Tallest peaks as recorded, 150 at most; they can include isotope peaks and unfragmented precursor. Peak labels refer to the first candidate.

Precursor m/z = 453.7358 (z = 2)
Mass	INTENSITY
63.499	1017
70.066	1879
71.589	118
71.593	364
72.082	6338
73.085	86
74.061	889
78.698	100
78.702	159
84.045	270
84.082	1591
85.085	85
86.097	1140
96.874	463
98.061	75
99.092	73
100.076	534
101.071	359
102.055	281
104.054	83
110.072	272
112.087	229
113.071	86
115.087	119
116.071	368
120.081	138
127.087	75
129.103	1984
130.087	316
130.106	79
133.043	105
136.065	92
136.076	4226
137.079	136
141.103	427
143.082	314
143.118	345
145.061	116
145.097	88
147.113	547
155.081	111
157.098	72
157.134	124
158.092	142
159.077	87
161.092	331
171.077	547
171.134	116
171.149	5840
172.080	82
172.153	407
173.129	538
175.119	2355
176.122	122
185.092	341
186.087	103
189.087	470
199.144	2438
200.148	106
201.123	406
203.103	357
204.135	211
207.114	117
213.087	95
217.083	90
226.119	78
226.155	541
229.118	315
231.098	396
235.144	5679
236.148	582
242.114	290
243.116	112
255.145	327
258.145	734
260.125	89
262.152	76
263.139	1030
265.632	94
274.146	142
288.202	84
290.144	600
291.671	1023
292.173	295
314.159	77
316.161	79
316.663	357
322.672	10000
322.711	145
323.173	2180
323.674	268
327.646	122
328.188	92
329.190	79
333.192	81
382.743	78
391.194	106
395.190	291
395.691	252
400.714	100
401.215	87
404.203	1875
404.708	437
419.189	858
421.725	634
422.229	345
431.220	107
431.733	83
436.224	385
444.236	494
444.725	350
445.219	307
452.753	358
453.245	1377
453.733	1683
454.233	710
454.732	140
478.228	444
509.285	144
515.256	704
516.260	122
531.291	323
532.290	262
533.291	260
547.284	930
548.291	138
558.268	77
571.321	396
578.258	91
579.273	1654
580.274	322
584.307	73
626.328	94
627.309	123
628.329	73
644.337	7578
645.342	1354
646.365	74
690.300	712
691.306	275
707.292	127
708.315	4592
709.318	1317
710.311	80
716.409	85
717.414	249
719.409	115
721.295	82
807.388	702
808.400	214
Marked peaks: 175.119: y1; 290.144: y2; 419.189: y3; 547.284: y4; 274.146: y4^2; 644.337: y5; 322.672: y5^2; 404.203: y6^2; 263.139: b2; 158.092: y1-17; 265.632: y4-17^2; 626.328: y5-18; 627.309: y5-17; 314.159: y5-17^2; 235.144: a2; 226.155: int PK; 258.145: int KE; 70.066: imm. P; 72.082: imm. V; 84.045: imm. E-18; 84.082: imm. K-17; 102.055: imm. E; 112.087: imm. R-17; 136.076: imm. Y; 73.085: imm. V isotope; 85.085: imm. K-17 isotope; 137.079: imm. Y isotope; 176.122: y1 isotope; 236.148: a2 isotope; 323.173: y5^2 isotope; 323.674: y5^2 2nd isotope; 404.708: y6^2 isotope; 548.291: y4 isotope; 645.342: y5 isotope
Match: VYPKEDR (prob. 90%)
Formula: C40H63N11O13
Calculated mass: 905.4607 Da
Bond coverage: 6 of 6

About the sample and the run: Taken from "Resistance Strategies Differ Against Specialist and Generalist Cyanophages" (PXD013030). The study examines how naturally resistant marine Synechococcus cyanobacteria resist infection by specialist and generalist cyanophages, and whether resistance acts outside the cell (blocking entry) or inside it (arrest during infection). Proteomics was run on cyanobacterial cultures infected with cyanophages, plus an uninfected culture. Conditions of this sample: organism: Synechococcus; treatment: cyanophage infection. Proteolysis was carried out with trypsin. Spectra from Q Exactive, fragmentation method HCD.